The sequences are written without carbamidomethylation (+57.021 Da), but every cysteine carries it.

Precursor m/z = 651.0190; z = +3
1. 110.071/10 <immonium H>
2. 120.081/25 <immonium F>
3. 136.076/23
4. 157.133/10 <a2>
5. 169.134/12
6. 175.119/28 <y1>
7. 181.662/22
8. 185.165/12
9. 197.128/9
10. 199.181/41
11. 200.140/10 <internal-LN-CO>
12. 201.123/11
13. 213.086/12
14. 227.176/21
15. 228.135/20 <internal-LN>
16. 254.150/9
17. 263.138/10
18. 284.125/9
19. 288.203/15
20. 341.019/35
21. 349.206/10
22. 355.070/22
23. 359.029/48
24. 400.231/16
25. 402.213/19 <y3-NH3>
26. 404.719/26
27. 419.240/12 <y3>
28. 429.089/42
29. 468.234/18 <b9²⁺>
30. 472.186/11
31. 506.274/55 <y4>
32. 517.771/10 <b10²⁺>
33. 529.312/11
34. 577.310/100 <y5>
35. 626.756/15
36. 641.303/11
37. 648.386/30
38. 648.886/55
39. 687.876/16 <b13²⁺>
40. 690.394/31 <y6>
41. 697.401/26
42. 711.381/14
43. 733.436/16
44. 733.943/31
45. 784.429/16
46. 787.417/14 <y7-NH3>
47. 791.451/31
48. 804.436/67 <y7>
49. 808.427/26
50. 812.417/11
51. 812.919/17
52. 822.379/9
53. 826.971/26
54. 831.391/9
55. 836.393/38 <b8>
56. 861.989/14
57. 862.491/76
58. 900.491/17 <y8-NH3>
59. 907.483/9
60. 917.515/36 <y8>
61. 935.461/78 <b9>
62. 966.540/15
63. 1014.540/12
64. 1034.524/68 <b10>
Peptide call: LAAQHADEVVLNLASPFR (99%)
Calculated monoisotopic mass: 1950.0323 Da; Precursor mass error: +1.5 ppm; Intensity explained: 43%; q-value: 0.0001; Source protein: Hypothetical oxidoreductase (Rv3093c, O05772); Residues: 168-185; Measured neutral mass: 1950.035 Da; Residues the ladder does not order: L1-E8, P16-F17

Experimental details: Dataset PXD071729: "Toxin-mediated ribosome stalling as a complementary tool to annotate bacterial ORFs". The origin of the sample is Mycobacterium tuberculosis H37Rv. Protease used: trypsin. The instrument used was Orbitrap Eclipse.